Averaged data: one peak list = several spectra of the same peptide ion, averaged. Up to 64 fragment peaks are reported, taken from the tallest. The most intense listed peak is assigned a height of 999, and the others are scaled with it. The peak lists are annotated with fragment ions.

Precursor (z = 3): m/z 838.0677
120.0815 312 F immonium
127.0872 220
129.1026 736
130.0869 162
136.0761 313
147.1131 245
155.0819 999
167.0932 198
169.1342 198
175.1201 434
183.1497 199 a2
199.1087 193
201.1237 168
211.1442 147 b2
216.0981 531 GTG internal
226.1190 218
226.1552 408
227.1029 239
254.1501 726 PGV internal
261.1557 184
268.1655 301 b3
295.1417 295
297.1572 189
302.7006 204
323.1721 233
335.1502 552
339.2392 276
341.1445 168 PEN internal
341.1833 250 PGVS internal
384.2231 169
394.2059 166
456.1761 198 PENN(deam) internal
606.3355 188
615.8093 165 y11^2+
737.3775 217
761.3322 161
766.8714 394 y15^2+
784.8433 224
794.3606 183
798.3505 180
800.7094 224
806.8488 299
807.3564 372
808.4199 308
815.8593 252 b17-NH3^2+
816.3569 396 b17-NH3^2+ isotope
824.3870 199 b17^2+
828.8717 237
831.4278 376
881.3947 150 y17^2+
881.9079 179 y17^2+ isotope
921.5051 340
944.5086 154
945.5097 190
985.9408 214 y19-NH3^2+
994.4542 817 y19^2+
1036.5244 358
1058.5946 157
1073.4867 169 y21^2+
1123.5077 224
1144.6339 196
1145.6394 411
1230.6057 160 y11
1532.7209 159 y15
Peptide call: IPGVSAPENN(deam)GTGSHDLAMNFGIRG, 85%
Mods: deamidation on N10; Formula: C106H166N32O37S; Matched intensity: 34%; Backbone bonds with an ion: 8 of 24; Source protein: Fe(3+) dicitrate transport protein FecA (fecA, P13036); Protein positions: 160-184; Order not fixed by the main ion series: I1-P2, S5-A6, P7-E8, N9-N10, G11-S14, H15-L17, A18-G25

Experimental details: Taxon: Escherichia coli. Precursor fragmentation: HCD.